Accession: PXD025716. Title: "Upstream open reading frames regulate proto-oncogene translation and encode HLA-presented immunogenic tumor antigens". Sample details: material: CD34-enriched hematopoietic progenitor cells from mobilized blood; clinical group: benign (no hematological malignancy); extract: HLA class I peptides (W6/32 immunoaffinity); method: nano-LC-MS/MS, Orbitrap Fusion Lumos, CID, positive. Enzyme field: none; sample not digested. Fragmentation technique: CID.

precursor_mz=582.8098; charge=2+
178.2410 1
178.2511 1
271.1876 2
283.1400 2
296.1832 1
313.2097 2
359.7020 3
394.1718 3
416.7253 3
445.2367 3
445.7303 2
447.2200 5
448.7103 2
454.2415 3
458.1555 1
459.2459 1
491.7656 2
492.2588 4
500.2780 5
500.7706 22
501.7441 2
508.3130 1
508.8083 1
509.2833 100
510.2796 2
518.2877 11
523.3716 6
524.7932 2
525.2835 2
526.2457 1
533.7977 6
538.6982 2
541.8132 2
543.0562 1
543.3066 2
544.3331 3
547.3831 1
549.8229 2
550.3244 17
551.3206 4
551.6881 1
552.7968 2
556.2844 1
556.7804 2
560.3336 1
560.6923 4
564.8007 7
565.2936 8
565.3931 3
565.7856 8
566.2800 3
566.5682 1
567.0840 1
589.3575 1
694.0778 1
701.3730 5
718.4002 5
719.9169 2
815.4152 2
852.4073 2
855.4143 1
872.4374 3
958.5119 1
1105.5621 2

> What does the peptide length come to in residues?
The peptide is 9 residues long.

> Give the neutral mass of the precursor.
A neutral mass of 1163.605 Da follows from (m/z − 1.00728) × 2.

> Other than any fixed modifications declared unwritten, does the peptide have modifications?
The answer is no.

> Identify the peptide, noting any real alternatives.
1. RRYLENGKE [0.99]

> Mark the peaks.
296.18 b2-NH3; 313.21 b2; 359.70 b5 2+; 416.73 b6 2+; 445.24 b7 2+; 447.22 y4; 459.25 b3-NH3; 500.28 b8-H2O 2+; 500.77 b8-NH3 2+; 509.28 b8 2+; 589.36 b4; 701.37 b5-NH3; 718.40 b5; 815.42 b6-NH3; 852.41 y7; 872.44 b7-NH3

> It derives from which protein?
HLA class I histocompatibility antigen, A alpha chain (HLA-A, P04439), residues 193 to 201 (other genes whose proteins hold it: 3).

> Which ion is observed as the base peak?
The annotation at m/z 509.2833 is b8 2+, which stands for the first 8 residues (RRYLENGK), charge 2+.

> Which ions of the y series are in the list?
y4 and y7.

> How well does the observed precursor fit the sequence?
Calculated m/z 582.8096 implies an error of +0.3 ppm.